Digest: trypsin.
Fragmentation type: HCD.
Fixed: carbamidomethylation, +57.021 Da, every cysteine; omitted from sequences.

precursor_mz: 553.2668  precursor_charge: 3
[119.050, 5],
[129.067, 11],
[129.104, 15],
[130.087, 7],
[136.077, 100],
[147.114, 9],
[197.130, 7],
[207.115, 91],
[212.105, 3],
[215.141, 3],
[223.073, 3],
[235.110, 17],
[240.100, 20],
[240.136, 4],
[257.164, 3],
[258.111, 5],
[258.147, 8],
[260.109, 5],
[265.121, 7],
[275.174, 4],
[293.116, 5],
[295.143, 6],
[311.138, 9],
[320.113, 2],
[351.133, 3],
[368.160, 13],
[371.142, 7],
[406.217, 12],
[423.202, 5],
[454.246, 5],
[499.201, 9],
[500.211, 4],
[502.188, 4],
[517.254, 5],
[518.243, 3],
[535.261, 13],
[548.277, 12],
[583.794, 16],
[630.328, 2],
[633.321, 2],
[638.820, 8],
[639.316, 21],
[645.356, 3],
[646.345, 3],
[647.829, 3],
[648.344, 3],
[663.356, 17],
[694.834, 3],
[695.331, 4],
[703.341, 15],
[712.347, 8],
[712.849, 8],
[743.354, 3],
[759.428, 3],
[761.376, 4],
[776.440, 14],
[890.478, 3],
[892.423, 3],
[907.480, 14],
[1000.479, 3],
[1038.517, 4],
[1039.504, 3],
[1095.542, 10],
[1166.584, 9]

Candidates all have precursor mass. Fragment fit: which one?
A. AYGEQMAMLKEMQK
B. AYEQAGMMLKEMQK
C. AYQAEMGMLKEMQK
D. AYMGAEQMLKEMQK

B fits best.

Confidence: very strong
Fragment annotation: 129.067 -> int(AG), 129.104 -> y1-18, 130.087 -> y1-17, 136.077 -> immonium Y, 147.114 -> y1, 207.115 -> a2, 235.110 -> b2, 240.100 -> int(EQ-18), 257.164 -> y2-18, 258.111 -> int(EQ), 258.147 -> y2-17, 260.109 -> int(MQ), 265.121 -> int(YE-28), 275.174 -> y2, 293.116 -> int(YE), 320.113 -> int(GMM), 406.217 -> y3, 454.246 -> y7^2, 517.254 -> y4-18, 535.261 -> y4, 548.277 -> y9^2, 583.794 -> y10^2, 638.820 -> y11-18^2, 639.316 -> y11-17^2, 647.829 -> y11^2, 663.356 -> y5, 703.341 -> y12-18^2, 712.347 -> y12^2, 712.849 -> y12^2 M+1, 776.440 -> y6, 907.480 -> y7, 1038.517 -> y8, 1095.542 -> y9, 1166.584 -> y10